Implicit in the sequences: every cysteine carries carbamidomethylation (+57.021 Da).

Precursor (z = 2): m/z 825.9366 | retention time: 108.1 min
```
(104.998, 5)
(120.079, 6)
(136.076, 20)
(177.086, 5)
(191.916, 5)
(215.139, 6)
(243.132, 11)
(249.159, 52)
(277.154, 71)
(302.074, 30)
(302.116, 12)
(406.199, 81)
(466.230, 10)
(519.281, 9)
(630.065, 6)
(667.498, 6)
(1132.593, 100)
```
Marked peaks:
mz,ion
136.076,Y immonium
215.139,int IT
243.132,int LE
249.159,a(2)
277.154,b(2)
406.199,b(3)
466.230,y(4)
519.281,b(4)
1132.593,y(10)
Best candidate: YLEIPDEVLITSMK
How sure: 0.90
Precursor error: +0.0 ppm; Explained intensity: 83%; Bond coverage: 4 of 13; Source protein: Glycine--tRNA ligase beta subunit (glyS, A0A3S6QPF7); Taxon: Liquorilactobacillus hordei; Order not shown by the fragments: Y1-L2, P5-I10, T11-K14

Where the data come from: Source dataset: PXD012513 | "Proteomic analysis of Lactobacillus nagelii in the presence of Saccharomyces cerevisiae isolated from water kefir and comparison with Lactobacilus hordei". Sample conditions: organism: Liquorilactobacillus hordei; strain: TMW 1.1822; material: whole culture cells; treatment: none (single culture); time: 10 hour; medium: water kefir medium. Protease used: trypsin. Spectra from Q Exactive HF, fragmentation method HCD.